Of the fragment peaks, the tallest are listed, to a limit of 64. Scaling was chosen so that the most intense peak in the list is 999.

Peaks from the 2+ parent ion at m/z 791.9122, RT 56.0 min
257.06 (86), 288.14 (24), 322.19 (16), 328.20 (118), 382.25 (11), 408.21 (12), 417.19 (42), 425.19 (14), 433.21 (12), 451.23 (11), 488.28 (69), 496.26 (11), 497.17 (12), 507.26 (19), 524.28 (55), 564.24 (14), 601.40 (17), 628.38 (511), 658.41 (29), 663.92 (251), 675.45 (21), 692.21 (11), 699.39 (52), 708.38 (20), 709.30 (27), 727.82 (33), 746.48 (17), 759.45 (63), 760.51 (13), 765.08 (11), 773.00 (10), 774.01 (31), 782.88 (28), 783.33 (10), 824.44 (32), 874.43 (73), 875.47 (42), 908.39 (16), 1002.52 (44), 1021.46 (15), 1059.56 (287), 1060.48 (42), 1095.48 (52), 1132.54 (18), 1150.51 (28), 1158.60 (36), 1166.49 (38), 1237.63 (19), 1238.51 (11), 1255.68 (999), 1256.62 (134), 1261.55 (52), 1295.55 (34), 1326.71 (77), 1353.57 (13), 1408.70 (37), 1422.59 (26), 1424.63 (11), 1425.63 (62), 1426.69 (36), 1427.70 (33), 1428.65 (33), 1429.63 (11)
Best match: (tmtpro)-QELAEQEEFR (0.85)
Mods: a TMTpro tag on the N-terminus; Formula: C62[13C]7H108N16[15N]2O24; Theoretical neutral mass: 1581.7959 Da; Precursor mass error: +8.8 ppm; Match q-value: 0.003; Organism: Streptomyces formicae; Observed mass: 1581.810 Da; Order not fixed by the main ion series: E2-L3, A4-E5, Q6-E7
Peaks accounted for: b8 1261.55; b9 1408.70; b3-NH3 658.41; parent-H2O^2 782.88; y9 1150.51; b3 675.45; y5 708.38; y2 322.19; y3 451.23

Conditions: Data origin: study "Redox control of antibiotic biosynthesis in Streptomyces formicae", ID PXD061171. Source species: Streptomyces formicae. Proteolysis: trypsin. The mass spectrometer used was Orbitrap Eclipse, with CID as the fragmentation method. Low-resolution MS/MS; allow 0.5 m/z on fragment masses.